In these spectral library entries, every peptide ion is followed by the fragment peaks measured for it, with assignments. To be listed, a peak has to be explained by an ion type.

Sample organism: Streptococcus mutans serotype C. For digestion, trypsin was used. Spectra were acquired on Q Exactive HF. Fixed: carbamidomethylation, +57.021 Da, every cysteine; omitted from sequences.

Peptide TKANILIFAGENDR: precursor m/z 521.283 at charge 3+
	{120.081, 100} [imm. F]
	{129.112, 4} [imm. R]
	{175.119, 33} [y1]
	{186.088, 10} [int. AN]
	{187.070, 4} [int. GE]
	{191.118, 17} [int. FA-CO]
	{200.139, 3} [int. KA]
	{219.114, 5} [int. FA]
	{228.136, 4} [int. NI]
	{230.149, 5} [b2]
	{233.164, 6} [int. IF-CO]
	{261.161, 3} [int. IF]
	{299.171, 5} [int. ANI]
	{387.158, 3} [y3-NH3]
	{404.188, 11} [y3]
	{412.253, 5} [int. ANIL]
	{528.315, 28} [b5]
	{533.232, 5} [y4]
	{590.253, 83} [y5]
	{624.373, 4} [b6-NH3]
	{641.397, 29} [b6]
	{661.288, 56} [y6]
	{754.484, 17} [b7]
	{808.356, 44} [y7]
	{921.445, 17} [y8]
Posterior probability: 99%

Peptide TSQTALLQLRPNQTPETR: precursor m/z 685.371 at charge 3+
	{161.092, 18} [a2]
	{171.077, 7} [b2-H2O]
	{173.093, 5} [int. TA]
	{175.119, 13} [y1]
	{184.108, 5} [int. PN-CO]
	{189.087, 11} [b2]
	{212.103, 10} [int. PN]
	{216.098, 9} [int. SQ]
	{230.113, 8} [int. QT]
	{242.150, 5} [int. LQ]
	{276.166, 52} [y2]
	{286.176, 5} [int. TAL]
	{299.135, 16} [b3-H2O]
	{317.146, 7} [b3]
	{400.183, 7} [b4-H2O]
	{418.193, 3} [b4]
	{471.217, 6} [b5-H2O]
	{485.235, 6} [y4-NH3]
	{502.260, 11} [y4]
	{549.784, 7} [y9^2]
	{603.307, 5} [y5]
	{606.327, 22} [y10^2]
	{661.843, 9} [y11-NH3^2]
	{670.357, 55} [y11^2]
	{718.384, 3} [y12-NH3^2]
	{726.899, 86} [y12^2]
	{774.928, 3} [y13-NH3^2]
	{783.441, 71} [y13^2]
	{818.960, 90} [y14^2]
	{860.472, 3} [y15-H2O^2]
	{860.971, 7} [y15-NH3^2]
	{869.483, 100} [y15^2]
	{924.510, 10} [y16-H2O^2]
	{925.004, 19} [y16-NH3^2]
	{933.513, 37} [y16^2]
	{942.461, 35} [y8]
	{968.518, 3} [y17-NH3^2]
	{977.022, 7} [y17^2]
	{1081.531, 6} [y9-NH3]
	{1194.611, 6} [y10-NH3]
Posterior probability: 99%